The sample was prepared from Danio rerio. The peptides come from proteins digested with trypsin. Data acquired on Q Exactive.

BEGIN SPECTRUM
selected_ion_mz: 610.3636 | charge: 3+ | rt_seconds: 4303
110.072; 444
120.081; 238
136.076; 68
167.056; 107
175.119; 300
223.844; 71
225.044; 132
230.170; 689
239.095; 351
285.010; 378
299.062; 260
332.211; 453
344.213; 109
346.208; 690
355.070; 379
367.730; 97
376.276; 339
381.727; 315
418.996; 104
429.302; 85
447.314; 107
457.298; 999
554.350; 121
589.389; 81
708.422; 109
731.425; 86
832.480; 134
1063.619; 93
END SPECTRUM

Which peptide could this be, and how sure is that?
[+229.1629]-NLPHAVFLNFAK[+229.1629]
Posterior probability: 99%
Could also be: none

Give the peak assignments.
110.072 = Imm-H, 120.081 = Imm-F, 230.170 = intact tag, 344.213 = b1, 346.208 = b4^2, 376.276 = y1, 381.727 = b5^2, 429.302 = a2, 447.314 = y2, 457.298 = b2, 554.350 = b3, 708.422 = y4